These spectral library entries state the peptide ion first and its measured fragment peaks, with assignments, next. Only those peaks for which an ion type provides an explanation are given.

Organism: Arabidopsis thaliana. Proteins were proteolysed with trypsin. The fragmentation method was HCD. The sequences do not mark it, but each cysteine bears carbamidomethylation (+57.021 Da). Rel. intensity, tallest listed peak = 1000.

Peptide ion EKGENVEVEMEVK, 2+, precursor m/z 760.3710
129.102 [1000] [y1-H2O+]
130.086 [181] [y1-NH3+]
147.112 [332] [y1+]
240.134 [378] [b2-H2O+]
246.181 [246] [y2+]
258.145 [60] [b2+]
297.157 [68] [b3-H2O+]
301.115 [62] [internal GEN]
315.168 [80] [b3+]
343.161 [54] [internal ENV]
357.213 [83] [y3-H2O+]
375.224 [68] [y3+]
390.131 [73] [internal EME]
426.198 [97] [b4-H2O+]
444.207 [87] [b4+]
489.204 [61] [internal EVEM]
506.265 [195] [y4+]
541.228 [51] [b5-NH3+]
635.307 [152] [y5+]
640.296 [49] [b6-NH3+]
657.321 [52] [b6+]
695.846 [92] [y12++]
696.345 [97] [y12++ M+1]
734.372 [143] [y6+]
768.348 [55] [b7-H2O+]
786.355 [54] [b7+]
845.414 [93] [y7-H2O+]
863.417 [354] [y7+]
885.436 [61] [b8+]
962.483 [93] [y8+]
996.472 [55] [b9-H2O+]
1014.468 [66] [b9+]
1059.491 [62] [y9-NH3+]
1076.524 [125] [y9+]
1145.509 [87] [b10+]
1262.594 [286] [y11+]
Conf.: firm, 99%

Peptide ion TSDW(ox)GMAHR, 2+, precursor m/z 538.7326
110.071 [208] [H immonium]
161.092 [266] [a2+]
171.076 [105] [b2-H2O+]
175.118 [476] [y1+]
189.086 [80] [b2+]
290.114 [96] [internal DW(ox)-CO]
312.177 [154] [y2+]
318.107 [69] [internal DW(ox)]
383.215 [260] [y3+]
387.177 [83] [y6++]
514.256 [188] [y4+]
571.277 [1000] [y5+]
773.349 [485] [y6+]
888.377 [390] [y7+]
975.407 [97] [y8+]
Conf.: good, 90%
Alternative assignments: TSDWGM(ox)AHR, speculative, 5%